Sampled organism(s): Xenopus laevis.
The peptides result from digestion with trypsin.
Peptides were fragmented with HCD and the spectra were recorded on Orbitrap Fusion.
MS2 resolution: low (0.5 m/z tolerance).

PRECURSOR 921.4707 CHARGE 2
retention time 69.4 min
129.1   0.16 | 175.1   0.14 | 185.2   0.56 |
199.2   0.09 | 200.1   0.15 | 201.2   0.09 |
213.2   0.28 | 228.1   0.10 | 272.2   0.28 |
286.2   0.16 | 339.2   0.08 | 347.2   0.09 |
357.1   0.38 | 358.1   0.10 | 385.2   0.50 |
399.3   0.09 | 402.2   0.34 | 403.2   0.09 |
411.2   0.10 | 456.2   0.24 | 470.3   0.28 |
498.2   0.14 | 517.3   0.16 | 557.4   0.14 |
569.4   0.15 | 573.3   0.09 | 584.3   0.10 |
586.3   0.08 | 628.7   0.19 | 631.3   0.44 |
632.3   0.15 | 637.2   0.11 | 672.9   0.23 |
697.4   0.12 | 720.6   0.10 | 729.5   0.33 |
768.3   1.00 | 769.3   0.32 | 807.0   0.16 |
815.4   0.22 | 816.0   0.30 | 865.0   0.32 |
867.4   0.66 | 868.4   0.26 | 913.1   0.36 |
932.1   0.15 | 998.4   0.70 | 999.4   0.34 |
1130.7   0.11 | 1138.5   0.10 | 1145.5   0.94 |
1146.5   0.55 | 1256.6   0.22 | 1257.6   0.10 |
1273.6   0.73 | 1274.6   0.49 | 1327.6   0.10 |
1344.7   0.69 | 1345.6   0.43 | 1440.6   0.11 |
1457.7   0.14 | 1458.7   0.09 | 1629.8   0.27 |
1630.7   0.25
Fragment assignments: y1 +R at 175.1 | y3 +LN at 402.2 | y4 +D at 517.3 | y5 +N at 631.3 | y6 +H at 768.3 | y7 +V at 867.4 | y8 +M at 998.4 | y9 +F at 1145.5 | y9^2+ at 573.3 | y10 +Q at 1273.6 | y10^2+ at 637.2 | y11 +A at 1344.7 | y11^2+ at 672.9 | y12 +L at 1457.7 | y12^2+ at 729.5 | y14 +GD at 1629.8 | y14^2+ at 815.4 | y15^2+ +V at 865.0 | b2 +IV at 213.2 | b4 +GD at 385.2 | b5 +L at 498.2 | b6 +A at 569.4 | b7 +Q at 697.4 | b13 at 1440.6 | y10-NH3 at 1256.6 | y11-NH3 at 1327.6 | a2 at 185.2 | a5 at 470.3 | y3 M+1 at 403.2 | y5 M+1 at 632.3 | y6 M+1 at 769.3 | y7 M+1 at 868.4 | y8 M+1 at 999.4 | y9 M+1 at 1146.5 | y10-NH3 M+1 at 1257.6 | y10 M+1 at 1274.6 | y11 M+1 at 1345.6 | y12 M+1 at 1458.7 | y14 M+1 at 1630.7
Leading candidate: IVGDLAQFMVHNDLNR
How sure: 99%
Competing matches: none
Molecular formula: C80H128N24O24S | Mass error: +0.8 ppm | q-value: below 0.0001 | Order not shown by the fragments: G3-D4, L14-N15